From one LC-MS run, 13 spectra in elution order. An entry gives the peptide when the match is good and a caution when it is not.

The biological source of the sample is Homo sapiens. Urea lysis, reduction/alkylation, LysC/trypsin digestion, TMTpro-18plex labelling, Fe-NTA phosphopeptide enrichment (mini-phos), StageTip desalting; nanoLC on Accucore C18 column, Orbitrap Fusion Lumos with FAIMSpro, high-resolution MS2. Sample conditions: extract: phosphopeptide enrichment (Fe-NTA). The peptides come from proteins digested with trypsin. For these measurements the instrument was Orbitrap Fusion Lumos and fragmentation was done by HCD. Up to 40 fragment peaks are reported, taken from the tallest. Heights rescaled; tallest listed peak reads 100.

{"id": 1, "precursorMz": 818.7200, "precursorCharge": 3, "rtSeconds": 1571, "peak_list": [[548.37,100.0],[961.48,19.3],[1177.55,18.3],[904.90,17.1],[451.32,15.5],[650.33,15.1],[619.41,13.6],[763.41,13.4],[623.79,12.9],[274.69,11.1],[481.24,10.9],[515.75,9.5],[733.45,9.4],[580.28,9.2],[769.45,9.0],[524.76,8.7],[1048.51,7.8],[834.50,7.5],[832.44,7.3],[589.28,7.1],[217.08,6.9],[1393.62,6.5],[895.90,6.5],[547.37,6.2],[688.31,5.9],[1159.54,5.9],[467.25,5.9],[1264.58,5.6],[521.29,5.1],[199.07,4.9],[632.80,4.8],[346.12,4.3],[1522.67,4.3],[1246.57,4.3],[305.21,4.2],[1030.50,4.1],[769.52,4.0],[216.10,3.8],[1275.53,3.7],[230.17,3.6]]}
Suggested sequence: (+304.21)-SEEIS(+79.97)ESESEETNAPK(+304.21)
Confidence: probable, 95%
Calculated monoisotopic mass: 2453.1344 Da
Bond coverage: 9 of 15
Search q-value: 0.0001
Protein: Atrophin-1 (ATN1, P54259)
Precursor neutral mass: 2453.138 Da
Order not fixed by the main ion series: S1-E2, S5-E8, S9-E11
Peaks accounted for: 199.07 internal-ES-H2O | 216.10 internal-TN | 217.08 internal-ES | 274.69 y2^2+ | 305.21 whole tag | 346.12 internal-ESE | 451.32 y1 | 521.29 b2 | 548.37 y2 | 619.41 y3 | 650.33 b3 | 733.45 y4 | 763.41 b4 | 832.44 b5-H3PO4 | 834.50 y5 | 961.48 b6-H3PO4 | 1048.51 b7-H3PO4 | 1177.55 b8-H3PO4 | 1264.58 b9-H3PO4 | 1275.53 b8 | 1393.62 b10-H3PO4 | 1522.67 b11-H3PO4

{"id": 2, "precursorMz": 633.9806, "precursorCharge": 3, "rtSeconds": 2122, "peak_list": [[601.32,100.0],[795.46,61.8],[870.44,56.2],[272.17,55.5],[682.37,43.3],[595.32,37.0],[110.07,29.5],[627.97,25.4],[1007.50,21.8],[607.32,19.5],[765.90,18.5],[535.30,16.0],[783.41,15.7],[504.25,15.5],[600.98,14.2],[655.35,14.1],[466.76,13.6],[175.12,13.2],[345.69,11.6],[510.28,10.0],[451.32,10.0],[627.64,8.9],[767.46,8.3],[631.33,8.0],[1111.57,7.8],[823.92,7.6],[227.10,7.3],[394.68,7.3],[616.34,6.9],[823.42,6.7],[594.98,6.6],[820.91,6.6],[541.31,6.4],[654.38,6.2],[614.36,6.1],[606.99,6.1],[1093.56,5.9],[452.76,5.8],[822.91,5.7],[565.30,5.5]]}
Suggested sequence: (+304.21)-TEFLHSQNSLS(+79.97)PR
Confidence: probable, 95%
Calculated monoisotopic mass: 1898.9212 Da
Bond coverage: 8 of 12
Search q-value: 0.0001
Protein: Signal-induced proliferation-associated protein 1 (SIPA1, Q96FS4)
Precursor neutral mass: 1898.920 Da
Order not fixed by the main ion series: T1-E2, Q7-N8, S9-S11
Peaks accounted for: 110.07 imm. H | 175.12 y1 | 272.17 y2 | 466.76 b5^2+ | 504.25 y9-H3PO4^2+ | 510.28 b6^2+ | 535.30 b2 | 541.31 y5-H3PO4 | 565.30 b7-H2O^2+ | 601.32 p-H3PO4^3+ | 627.97 p-H2O^3+ | 631.33 b8^2+ | 654.38 a3 | 655.35 y6-H3PO4 | 682.37 b3 | 765.90 b11-H3PO4^2+ | 767.46 a4 | 783.41 y7-H3PO4 | 795.46 b4 | 870.44 y8-H3PO4 | 1007.50 y9-H3PO4

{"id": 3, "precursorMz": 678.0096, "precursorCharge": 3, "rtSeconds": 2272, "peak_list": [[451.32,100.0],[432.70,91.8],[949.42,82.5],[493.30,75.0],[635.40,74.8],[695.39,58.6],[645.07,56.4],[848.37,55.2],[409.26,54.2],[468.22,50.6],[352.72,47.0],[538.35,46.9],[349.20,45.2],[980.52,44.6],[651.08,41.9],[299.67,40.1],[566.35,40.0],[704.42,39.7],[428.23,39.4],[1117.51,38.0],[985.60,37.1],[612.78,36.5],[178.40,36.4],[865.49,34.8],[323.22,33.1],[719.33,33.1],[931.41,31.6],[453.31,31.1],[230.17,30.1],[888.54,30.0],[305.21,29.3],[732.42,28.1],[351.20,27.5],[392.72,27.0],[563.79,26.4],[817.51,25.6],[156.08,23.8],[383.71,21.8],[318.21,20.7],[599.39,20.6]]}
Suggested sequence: (+304.21)-SHS(+79.97)VSAVDGLEDK(+304.21)
Confidence: uncertain, 55%
Alternative assignments: (+304.21)-S(+79.97)HSVSAVDGLEDK(+304.21) [uncertain, 40%]
The fragments leave the site open.
Protein: Treslin (TICRR, Q7Z2Z1)
Precursor neutral mass: 2031.007 Da
Peaks accounted for, assuming the first: 299.67 b3-H3PO4^2+ | 305.21 whole tag | 349.20 b4-H3PO4^2+ | 392.72 b5-H3PO4^2+ | 428.23 b6-H3PO4^2+ | 432.70 b5-H2O^2+ | 451.32 y1 | 468.22 b6-H2O^2+ | 563.79 b9-H3PO4^2+ | 566.35 y2 | 612.78 b9^2+ | 695.39 y3 | 865.49 y5 | 980.52 y6

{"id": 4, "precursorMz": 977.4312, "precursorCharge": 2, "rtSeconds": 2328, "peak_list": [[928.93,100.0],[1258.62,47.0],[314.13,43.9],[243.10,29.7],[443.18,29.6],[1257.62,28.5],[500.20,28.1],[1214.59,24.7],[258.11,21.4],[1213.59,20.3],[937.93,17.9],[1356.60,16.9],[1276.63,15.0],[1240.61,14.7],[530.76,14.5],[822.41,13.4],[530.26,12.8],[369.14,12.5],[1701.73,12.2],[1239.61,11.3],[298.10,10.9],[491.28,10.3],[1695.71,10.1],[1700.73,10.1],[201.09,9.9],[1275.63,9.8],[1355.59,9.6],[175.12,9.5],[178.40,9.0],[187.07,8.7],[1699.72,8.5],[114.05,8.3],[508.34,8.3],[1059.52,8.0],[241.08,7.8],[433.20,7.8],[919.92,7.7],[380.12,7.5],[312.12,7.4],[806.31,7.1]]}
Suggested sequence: (+42.01)-AEAEGVPTT(+79.97)PGPASGSTFR
Confidence: probable, 95%
Calculated monoisotopic mass: 1952.8517 Da
Bond coverage: 8 of 18
Protein: Reticulophagy regulator 3 (RETREG3, Q86VR2)
Precursor neutral mass: 1952.848 Da
Order not fixed by the main ion series: P7-G11, P12-F18
Peaks accounted for: 114.05 b1 | 175.12 y1 | 243.10 b2 | 258.11 internal-AEG | 314.13 b3 | 380.12 internal-PTT(+79.97) | 443.18 b4 | 500.20 b5 | 530.26 y11-H3PO4^2+ | 530.76 y11-H3PO4^2+ isotope | 822.41 y8 | 1059.52 y11-H3PO4 | 1257.62 y13-H3PO4 | 1355.59 y13

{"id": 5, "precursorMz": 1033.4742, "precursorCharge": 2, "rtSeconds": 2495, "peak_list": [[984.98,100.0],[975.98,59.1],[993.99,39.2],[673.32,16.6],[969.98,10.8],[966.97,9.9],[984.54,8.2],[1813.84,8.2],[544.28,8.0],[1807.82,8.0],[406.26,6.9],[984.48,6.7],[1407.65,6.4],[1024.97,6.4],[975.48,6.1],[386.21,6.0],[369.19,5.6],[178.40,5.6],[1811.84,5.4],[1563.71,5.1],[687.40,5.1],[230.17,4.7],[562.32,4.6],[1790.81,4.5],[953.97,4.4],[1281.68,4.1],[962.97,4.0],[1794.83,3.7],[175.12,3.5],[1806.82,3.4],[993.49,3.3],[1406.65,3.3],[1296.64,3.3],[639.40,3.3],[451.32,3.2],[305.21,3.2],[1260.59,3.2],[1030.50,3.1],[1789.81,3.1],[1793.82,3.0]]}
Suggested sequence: (+304.21)-TSS(+79.97)FTEQLDEGTPNR
Confidence: uncertain, 55%
Alternative assignments: (+304.21)-TS(+79.97)SFTEQLDEGTPNR [outside chance, 30%]
The fragments leave the site open.
Protein: Golgin subfamily A member 4 (GOLGA4, Q13439)
Precursor neutral mass: 2064.934 Da
Peaks accounted for, assuming the first: 175.12 y1 | 305.21 whole tag | 369.19 y3-NH3 | 386.21 y3 | 406.26 b1 | 544.28 y5 | 562.32 b3-H3PO4 | 673.32 y6 | 984.48 p-H3PO4^2+ | 1024.97 p-NH3^2+ | 1260.59 b8-H2O | 1406.65 y12

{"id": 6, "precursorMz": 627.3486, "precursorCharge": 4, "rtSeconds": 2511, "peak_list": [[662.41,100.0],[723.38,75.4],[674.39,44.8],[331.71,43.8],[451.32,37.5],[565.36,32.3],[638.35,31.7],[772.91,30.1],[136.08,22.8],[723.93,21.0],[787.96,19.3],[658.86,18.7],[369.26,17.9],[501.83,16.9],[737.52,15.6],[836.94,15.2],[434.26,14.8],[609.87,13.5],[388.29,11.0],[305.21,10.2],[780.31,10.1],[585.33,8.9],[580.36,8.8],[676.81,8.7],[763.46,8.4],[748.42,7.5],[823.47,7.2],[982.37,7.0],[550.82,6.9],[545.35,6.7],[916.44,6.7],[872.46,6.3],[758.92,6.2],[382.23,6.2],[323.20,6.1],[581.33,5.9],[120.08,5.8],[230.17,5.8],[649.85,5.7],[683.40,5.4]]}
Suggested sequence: (+304.21)-K(+304.21)PS(+79.97)VSEEVQATPNK(+304.21)
Confidence: secure, 98%
Calculated monoisotopic mass: 2505.3662 Da
Bond coverage: 10 of 13
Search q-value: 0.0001
Protein: G patch domain-containing protein 8 (GPATCH8, Q9UKJ3)
Precursor neutral mass: 2505.365 Da
Order not fixed by the main ion series: P2-V4, S5-E6
Peaks accounted for: 305.21 whole tag | 323.20 y3-NH3^2+ | 331.71 y3^2+ | 369.26 b1^2+ | 382.23 y4^2+ | 451.32 y1 | 501.83 b4-H3PO4^2+ | 545.35 b5-H3PO4^2+ | 550.82 b4^2+ | 565.36 y2 | 585.33 b5-H2O^2+ | 609.87 b6-H3PO4^2+ | 649.85 b6-H2O^2+ | 658.86 b6^2+ | 662.41 y3 | 674.39 b7-H3PO4^2+ | 723.38 b7^2+ | 723.93 b8-H3PO4^2+ | 737.52 b1 | 763.46 y4 | 772.91 b8^2+ | 787.96 b9-H3PO4^2+ | 823.47 b10-H3PO4^2+ | 836.94 b9^2+ | 872.46 b10^2+

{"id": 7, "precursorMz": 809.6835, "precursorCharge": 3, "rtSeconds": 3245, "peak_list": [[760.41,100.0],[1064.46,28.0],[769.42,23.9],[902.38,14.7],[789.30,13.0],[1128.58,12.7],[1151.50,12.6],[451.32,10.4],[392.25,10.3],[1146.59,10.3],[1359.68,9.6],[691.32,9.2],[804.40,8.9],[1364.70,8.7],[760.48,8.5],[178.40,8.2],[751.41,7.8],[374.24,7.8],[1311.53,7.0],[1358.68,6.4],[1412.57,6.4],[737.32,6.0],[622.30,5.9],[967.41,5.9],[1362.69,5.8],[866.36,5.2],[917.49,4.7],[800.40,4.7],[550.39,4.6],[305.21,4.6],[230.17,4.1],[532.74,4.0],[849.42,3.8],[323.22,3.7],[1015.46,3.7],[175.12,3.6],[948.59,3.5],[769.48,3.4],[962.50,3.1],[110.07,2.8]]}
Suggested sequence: (+304.21)-SDS(+79.97)DLLTC(+57.02)SPTEDATMGSR
Confidence: probable, 85%
Alternative assignments: (+304.21)-S(+79.97)DSDLLTC(+57.02)SPTEDATMGSR [outside chance, 10%]
The fragments leave the site open.
Calculated monoisotopic mass: 2426.0303 Da
Bond coverage: 12 of 18
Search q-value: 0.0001
Protein: Ankyrin repeat and SAM domain-containing protein 1A (ANKS1A, Q92625)
Precursor neutral mass: 2426.029 Da
Order not fixed by the main ion series: D2-D4, A14-S18
Peaks accounted for, assuming the first: 175.12 y1 | 305.21 whole tag | 392.25 b1 | 532.74 y10^2+ | 622.30 y6 | 691.32 b4-H3PO4 | 737.32 y7 | 789.30 b4 | 804.40 b5-H3PO4 | 866.36 y8 | 902.38 b5 | 917.49 b6-H3PO4 | 967.41 y9 | 1015.46 b6 | 1064.46 y10 | 1151.50 y11 | 1311.53 y12 | 1412.57 y13

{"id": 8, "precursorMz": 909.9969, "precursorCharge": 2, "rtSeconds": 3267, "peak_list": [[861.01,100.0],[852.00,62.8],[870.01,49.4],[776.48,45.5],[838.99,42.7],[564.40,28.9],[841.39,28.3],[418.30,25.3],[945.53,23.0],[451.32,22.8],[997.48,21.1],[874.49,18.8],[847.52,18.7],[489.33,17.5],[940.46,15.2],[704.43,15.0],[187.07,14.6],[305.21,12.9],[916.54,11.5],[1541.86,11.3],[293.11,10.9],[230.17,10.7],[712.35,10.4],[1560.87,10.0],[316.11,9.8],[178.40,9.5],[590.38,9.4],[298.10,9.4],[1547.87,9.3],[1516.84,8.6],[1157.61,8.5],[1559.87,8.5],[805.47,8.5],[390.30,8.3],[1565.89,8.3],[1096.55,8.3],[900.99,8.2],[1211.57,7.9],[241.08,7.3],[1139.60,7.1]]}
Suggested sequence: (+304.21)-LATNTS(+79.97)APDLK(+304.21)
Confidence: secure, 99%
Calculated monoisotopic mass: 1817.9785 Da
Bond coverage: 9 of 10
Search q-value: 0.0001
Protein: Microtubule-associated protein 4 (MAP4, P27816)
Precursor neutral mass: 1817.979 Da
Order not fixed by the main ion series: P8-D9
Peaks accounted for: 305.21 whole tag | 390.30 a1 | 418.30 b1 | 451.32 y1 | 489.33 b2 | 564.40 y2 | 590.38 b3 | 704.43 b4 | 776.48 y4 | 805.47 b5 | 847.52 y5 | 861.01 p-H3PO4^2+ | 874.49 b6-H3PO4 | 900.99 p-H2O^2+ | 916.54 y6-H3PO4 | 945.53 b7-H3PO4 | 1157.61 b9-H3PO4

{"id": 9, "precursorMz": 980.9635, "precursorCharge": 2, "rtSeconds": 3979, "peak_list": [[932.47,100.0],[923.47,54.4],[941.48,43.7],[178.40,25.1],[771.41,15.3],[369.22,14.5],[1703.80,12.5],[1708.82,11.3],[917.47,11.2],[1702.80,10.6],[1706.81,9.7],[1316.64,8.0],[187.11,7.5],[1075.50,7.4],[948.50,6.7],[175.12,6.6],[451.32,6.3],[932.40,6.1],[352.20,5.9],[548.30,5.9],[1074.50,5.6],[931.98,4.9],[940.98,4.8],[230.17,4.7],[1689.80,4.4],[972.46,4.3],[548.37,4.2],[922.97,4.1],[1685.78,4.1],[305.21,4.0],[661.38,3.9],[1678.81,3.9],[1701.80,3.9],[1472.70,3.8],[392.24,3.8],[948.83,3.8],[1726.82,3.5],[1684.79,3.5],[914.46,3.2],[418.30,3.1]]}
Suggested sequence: (+304.21)-SSS(+79.97)LQGMDMASLPPR
Confidence: uncertain, 60%
Alternative assignments: (+304.21)-SS(+79.97)SLQGMDMASLPPR [outside chance, 35%]
The fragments leave the site open.
Protein: pre-mRNA 3' end processing protein WDR33 (WDR33, Q9C0J8)
Precursor neutral mass: 1959.912 Da
Peaks accounted for, assuming the first: 175.12 y1 | 305.21 whole tag | 352.20 y3-NH3 | 369.22 y3 | 392.24 b1 | 548.30 b3-H3PO4 | 661.38 b4-H3PO4 | 771.41 y7 | 931.98 p-H3PO4^2+ | 1074.50 y10 | 1075.50 y10 isotope

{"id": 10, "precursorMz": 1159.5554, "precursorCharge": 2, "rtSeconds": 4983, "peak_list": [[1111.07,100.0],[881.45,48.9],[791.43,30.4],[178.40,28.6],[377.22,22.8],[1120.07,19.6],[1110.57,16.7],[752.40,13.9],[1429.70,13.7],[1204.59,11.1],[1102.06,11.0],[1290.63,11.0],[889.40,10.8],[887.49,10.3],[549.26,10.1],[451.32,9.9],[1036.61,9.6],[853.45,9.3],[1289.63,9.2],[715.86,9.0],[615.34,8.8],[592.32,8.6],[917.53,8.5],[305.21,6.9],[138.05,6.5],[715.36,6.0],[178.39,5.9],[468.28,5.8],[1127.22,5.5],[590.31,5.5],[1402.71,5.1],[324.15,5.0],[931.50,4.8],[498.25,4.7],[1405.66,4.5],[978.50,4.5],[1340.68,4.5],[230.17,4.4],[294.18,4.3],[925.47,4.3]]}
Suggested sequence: (+304.21)-S(+79.97)ESLIDASEDSQLEAAIR
Confidence: uncertain, 40%
Alternative assignments: (+304.21)-SES(+79.97)LIDASEDSQLEAAIR [outside chance, 20%]; none of these [uncertain, 40%]
The fragments leave the site open.
Precursor neutral mass: 2317.096 Da
Peaks accounted for, assuming the first: 305.21 whole tag | 590.31 b3-H3PO4 | 887.49 y8 | 931.50 b6-H3PO4 | 1110.57 p-H3PO4^2+ | 1289.63 y12 | 1290.63 y12 isotope

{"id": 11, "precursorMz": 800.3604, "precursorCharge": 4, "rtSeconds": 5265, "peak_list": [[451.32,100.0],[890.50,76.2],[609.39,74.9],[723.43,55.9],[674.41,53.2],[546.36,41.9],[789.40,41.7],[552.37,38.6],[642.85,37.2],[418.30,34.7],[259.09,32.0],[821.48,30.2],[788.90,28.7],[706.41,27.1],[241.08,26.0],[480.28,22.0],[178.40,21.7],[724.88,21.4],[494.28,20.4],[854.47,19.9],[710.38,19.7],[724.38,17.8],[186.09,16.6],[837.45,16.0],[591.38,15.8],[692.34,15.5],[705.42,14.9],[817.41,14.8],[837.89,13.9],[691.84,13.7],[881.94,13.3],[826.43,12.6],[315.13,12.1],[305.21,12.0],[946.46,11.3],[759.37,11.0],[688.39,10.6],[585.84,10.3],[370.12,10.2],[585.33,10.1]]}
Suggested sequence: (+304.21)-LQQFS(+79.97)PLS(+79.97)DYEGQEEEMNGTK(+304.21)
Confidence: probable, 95%
Calculated monoisotopic mass: 3197.4162 Da
Bond coverage: 9 of 20
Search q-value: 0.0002
Protein: Protein TASOR (TASOR, Q9UK61)
Precursor neutral mass: 3197.412 Da
Order not fixed by the main ion series: S5-E16
Peaks accounted for: 186.09 internal-GQ | 241.08 internal-EE-H2O | 259.09 internal-EE | 305.21 whole tag | 315.13 internal-EGQ | 418.30 b1 | 451.32 y1 | 546.36 b2 | 552.37 y2 | 591.38 y3-H2O | 609.39 y3 | 674.41 b3 | 705.42 y4-H2O | 706.41 y4-NH3 | 723.43 y4 | 821.48 b4 | 837.45 y5-NH3 | 854.47 y5 | 890.50 b5-H3PO4

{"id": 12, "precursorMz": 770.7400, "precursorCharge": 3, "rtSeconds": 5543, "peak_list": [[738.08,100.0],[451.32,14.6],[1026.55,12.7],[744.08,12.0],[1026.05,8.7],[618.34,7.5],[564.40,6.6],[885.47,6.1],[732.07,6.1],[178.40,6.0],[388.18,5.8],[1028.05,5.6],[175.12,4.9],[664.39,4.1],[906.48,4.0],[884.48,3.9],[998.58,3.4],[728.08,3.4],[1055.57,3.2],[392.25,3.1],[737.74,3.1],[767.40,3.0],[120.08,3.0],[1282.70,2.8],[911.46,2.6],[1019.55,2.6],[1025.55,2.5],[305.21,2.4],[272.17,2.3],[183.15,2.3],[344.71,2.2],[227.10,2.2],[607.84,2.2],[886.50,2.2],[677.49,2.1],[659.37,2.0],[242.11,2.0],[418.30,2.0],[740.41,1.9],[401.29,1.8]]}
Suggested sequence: (+304.21)-AS(+79.97)SRLENLGIPEEELLR
Confidence: favoured, 80%
Alternative assignments: (+304.21)-ASS(+79.97)RLENLGIPEEELLR [outside chance, 20%]
The fragments leave the site open.
Protein: Protein Dr1 (DR1, Q01658)
Precursor neutral mass: 2309.198 Da
Peaks accounted for, assuming the first: 175.12 y1 | 227.10 internal-PE | 305.21 whole tag | 344.71 b4-H3PO4^2+ | 401.29 y3 | 607.84 b9-H3PO4^2+ | 659.37 y5 | 664.39 b10-H3PO4^2+ | 738.08 p-H3PO4^3+ | 884.48 y15^2+ | 885.47 y7 | 906.48 b14-H3PO4^2+ | 1055.57 y9 | 1282.70 y11

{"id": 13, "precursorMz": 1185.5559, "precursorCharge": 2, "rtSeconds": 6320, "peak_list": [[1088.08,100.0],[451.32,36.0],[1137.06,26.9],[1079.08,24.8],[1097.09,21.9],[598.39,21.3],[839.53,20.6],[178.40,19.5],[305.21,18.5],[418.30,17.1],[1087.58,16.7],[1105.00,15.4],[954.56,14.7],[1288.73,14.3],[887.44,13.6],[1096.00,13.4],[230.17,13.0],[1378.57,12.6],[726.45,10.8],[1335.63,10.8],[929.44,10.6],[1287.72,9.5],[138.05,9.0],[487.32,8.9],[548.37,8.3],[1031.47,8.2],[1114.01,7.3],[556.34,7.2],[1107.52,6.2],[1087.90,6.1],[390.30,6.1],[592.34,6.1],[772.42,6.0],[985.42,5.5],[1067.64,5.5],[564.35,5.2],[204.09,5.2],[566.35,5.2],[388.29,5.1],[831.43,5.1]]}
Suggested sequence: (+304.21)-LS(+79.97)S(+79.97)TDDGYIDLQFK(+304.21)
Confidence: uncertain, 50%
Alternative assignments: (+304.21)-LS(+79.97)ST(+79.97)DDGYIDLQFK(+304.21) [outside chance, 30%]; (+304.21)-LSS(+79.97)T(+79.97)DDGYIDLQFK(+304.21) [outside chance, 10%]
The fragments leave the site open.
Protein: Transmembrane protein 230 (TMEM230, Q96A57)
Precursor neutral mass: 2369.097 Da
Peaks accounted for, assuming the first: 305.21 whole tag | 390.30 a1 | 418.30 b1 | 451.32 y1 | 487.32 b2-H3PO4 | 598.39 y2 | 726.45 y3 | 839.53 y4 | 954.56 y5 | 985.42 b6-H3PO4 | 1067.64 y6 | 1287.72 y8 | 1288.73 y8 isotope